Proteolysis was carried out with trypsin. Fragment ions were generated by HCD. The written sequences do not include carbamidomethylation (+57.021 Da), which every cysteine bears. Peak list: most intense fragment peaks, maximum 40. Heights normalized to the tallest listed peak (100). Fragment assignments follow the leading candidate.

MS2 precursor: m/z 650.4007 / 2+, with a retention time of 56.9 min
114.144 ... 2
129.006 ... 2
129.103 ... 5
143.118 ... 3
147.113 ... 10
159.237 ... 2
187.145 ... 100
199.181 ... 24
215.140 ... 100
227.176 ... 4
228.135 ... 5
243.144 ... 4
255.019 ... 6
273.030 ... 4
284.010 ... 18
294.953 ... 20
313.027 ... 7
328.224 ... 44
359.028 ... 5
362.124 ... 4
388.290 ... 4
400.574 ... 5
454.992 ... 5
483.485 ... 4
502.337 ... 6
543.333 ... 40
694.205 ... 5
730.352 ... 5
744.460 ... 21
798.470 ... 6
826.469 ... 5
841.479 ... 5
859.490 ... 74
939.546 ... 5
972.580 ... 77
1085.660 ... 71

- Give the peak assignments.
  129.10 y1-H2O
147.11 y1
187.15 a2
199.18 LL-CO internal
215.14 b2
227.18 LL internal
228.14 LN internal
243.14 NK internal
328.22 b3
388.29 y3
502.34 y4
543.33 y9++
744.46 y6
798.47 b7
841.48 y7-H2O
859.49 y7
972.58 y8
1085.66 y9

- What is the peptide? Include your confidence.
  TLLIDELNKLK
Posterior probability: 0.99
Competing matches: nothing close

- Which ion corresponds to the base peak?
  At m/z 187.145 the ion is a2, which denotes the first 2 residues (TL), charge 1+, minus CO.

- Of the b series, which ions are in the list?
  b2, b3 and b7.

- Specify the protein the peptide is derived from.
  Anillin (ANLN, Q9NQW6), residues 771 to 781.